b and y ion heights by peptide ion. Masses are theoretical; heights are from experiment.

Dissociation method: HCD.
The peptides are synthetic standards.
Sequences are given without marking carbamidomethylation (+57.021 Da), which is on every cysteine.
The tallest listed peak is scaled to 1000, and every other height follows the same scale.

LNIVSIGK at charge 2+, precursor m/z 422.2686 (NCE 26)
```text
147.113 <40> "y1"
204.134 <290> "y2"
228.134 <910> "b2"
308.705 <20> "y6²⁺"
317.218 <130> "y3"
341.218 <130> "b3"
404.250 <820> "y4"
503.319 <800> "y5"
616.403 <1000> "y6"
730.446 <630> "y7"
```

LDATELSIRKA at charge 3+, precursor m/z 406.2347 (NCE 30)
```text
218.150 <80> "y2"
229.118 <260> "b2"
287.687 <40> "y5²⁺"
344.229 <110> "y6²⁺"
374.251 <100> "y3"
408.751 <170> "y7²⁺"
459.274 <580> "y8²⁺"
487.335 <160> "y4"
494.793 <330> "y9²⁺"
552.306 <440> "y10²⁺"
574.367 <1000> "y5"
687.451 <820> "y6"
816.494 <550> "y7"
917.541 <230> "y8"
```

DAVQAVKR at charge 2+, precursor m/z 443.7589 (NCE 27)
```text
175.119 <150> "y1"
187.071 <440> "b2"
286.140 <180> "b3"
301.193 <220> "y5²⁺"
303.214 <90> "y2"
350.727 <640> "y6²⁺"
386.245 <250> "y7²⁺"
402.282 <130> "y3"
473.319 <550> "y4"
485.235 <100> "b5"
601.378 <1000> "y5"
700.446 <250> "y6"
```

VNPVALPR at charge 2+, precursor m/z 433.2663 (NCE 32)
```text
175.119 <180> "y1"
214.119 <50> "b2"
272.172 <80> "y2"
326.711 <230> "y6²⁺"
385.256 <60> "y3"
456.293 <620> "y4"
555.361 <330> "y5"
652.414 <1000> "y6"
```

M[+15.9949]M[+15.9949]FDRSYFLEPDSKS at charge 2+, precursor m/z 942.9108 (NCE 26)
```text
234.145 <130> "y2"
295.078 <20> "b2"
321.177 <380> "y3"
436.204 <20> "y4"
533.257 <1000> "y5"
555.723 <30> "b8²⁺"
557.173 <50> "b4"
612.265 <30> "b9²⁺"
662.299 <140> "y6"
664.828 <20> "y11²⁺"
676.786 <70> "b10²⁺"
775.383 <70> "y7"
782.826 <20> "b12²⁺"
795.875 <20> "y13²⁺"
826.342 <30> "b13²⁺"
890.389 <50> "b14²⁺"
922.452 <50> "y8"
963.370 <70> "b7"
1110.438 <100> "b8"
1223.522 <210> "b9"
1328.648 <70> "y11"
1352.565 <710> "b10"
1564.645 <120> "b12"
1651.677 <50> "b13"
```

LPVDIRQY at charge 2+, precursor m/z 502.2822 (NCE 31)
```text
182.081 <20> "y1"
211.144 <140> "b2"
310.140 <20> "y2"
310.213 <20> "b3"
425.239 <40> "b4"
445.740 <950> "y7²⁺"
466.241 <70> "y3"
579.325 <650> "y4"
694.352 <1000> "y5"
793.420 <690> "y6"
890.473 <430> "y7"
```

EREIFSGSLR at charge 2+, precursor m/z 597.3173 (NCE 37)
```text
175.119 <778> "y1"
286.151 <222> "b2"
288.203 <56> "y2"
432.257 <167> "y4"
519.289 <500> "y5"
528.278 <111> "b4"
532.796 <1000> "y9²⁺"
666.357 <778> "y6"
675.346 <167> "b5"
762.378 <56> "b6"
779.441 <444> "y7"
819.400 <167> "b7"
906.432 <333> "b8"
908.484 <611> "y8"
1019.516 <111> "b9"
```

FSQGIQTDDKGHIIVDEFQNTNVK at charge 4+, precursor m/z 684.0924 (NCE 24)
```text
147.113 <80> "y1"
235.108 <220> "b2"
246.181 <60> "y2"
288.161 <20> "y5²⁺"
352.190 <70> "y6²⁺"
360.224 <60> "y3"
363.166 <40> "b3"
420.188 <50> "b4"
425.725 <140> "y7²⁺"
461.272 <150> "y4"
476.569 <50> "b13³⁺"
514.263 <100> "b14³⁺"
533.272 <90> "b5"
547.286 <70> "b15³⁺"
547.759 <20> "y9²⁺"
575.315 <650> "y5"
585.628 <100> "b16³⁺"
597.293 <50> "y10²⁺"
619.655 <80> "y16³⁺"
628.643 <190> "b17³⁺"
653.836 <50> "y11²⁺"
657.807 <180> "b12²⁺"
661.330 <30> "b6"
677.665 <80> "b18³⁺"
703.373 <610> "y6"
714.349 <230> "b13²⁺"
720.352 <70> "b19³⁺"
758.366 <20> "b20³⁺"
762.378 <30> "b7"
770.891 <150> "b14²⁺"
772.061 <30> "y20³⁺"
791.068 <220> "y21³⁺"
820.426 <80> "b15²⁺"
833.754 <210> "y22³⁺"
850.442 <160> "y7"
862.765 <200> "y23³⁺"
863.086 <400> "b23³⁺"
877.405 <40> "b8"
877.939 <170> "b16²⁺"
928.979 <80> "y16²⁺"
942.460 <1000> "b17²⁺"
979.484 <50> "y8"
1015.995 <220> "b18²⁺"
1037.016 <30> "y18²⁺"
1080.024 <20> "b19²⁺"
1094.511 <150> "y9"
1101.045 <10> "y19²⁺"
1186.098 <20> "y21²⁺"
1193.580 <140> "y10"
1306.664 <30> "y11"
```

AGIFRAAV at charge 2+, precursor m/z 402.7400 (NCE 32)
```text
118.086 <90> "y1"
129.066 <70> "b2"
189.123 <20> "y2"
242.150 <20> "b3"
338.711 <10> "y6²⁺"
416.262 <120> "y4"
545.319 <80> "b5"
563.330 <1000> "y5"
616.357 <80> "b6"
676.414 <180> "y6"
687.394 <60> "b7"
733.436 <420> "y7"
```

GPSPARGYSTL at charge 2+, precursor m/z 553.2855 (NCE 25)
```text
132.102 <220> "y1"
155.081 <250> "b2"
233.150 <330> "y2"
242.114 <500> "b3"
320.182 <110> "y3"
393.698 <30> "b8²⁺"
432.732 <360> "y8²⁺"
437.214 <60> "b9²⁺"
476.248 <110> "y9²⁺"
487.738 <340> "b10²⁺"
524.775 <90> "y10²⁺"
540.266 <20> "y5"
566.305 <70> "b6"
623.326 <30> "b7"
696.367 <50> "y6"
767.405 <60> "y7"
786.389 <300> "b8"
864.457 <1000> "y8"
873.421 <360> "b9"
951.489 <560> "y9"
974.469 <290> "b10"
```

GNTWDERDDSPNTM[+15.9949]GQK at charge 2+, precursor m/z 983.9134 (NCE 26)
```text
332.193 <400> "y3"
697.304 <600> "y12²⁺"
791.372 <200> "y7"
878.404 <800> "y8"
1089.423 <1000> "b9"
1176.455 <600> "b10"
```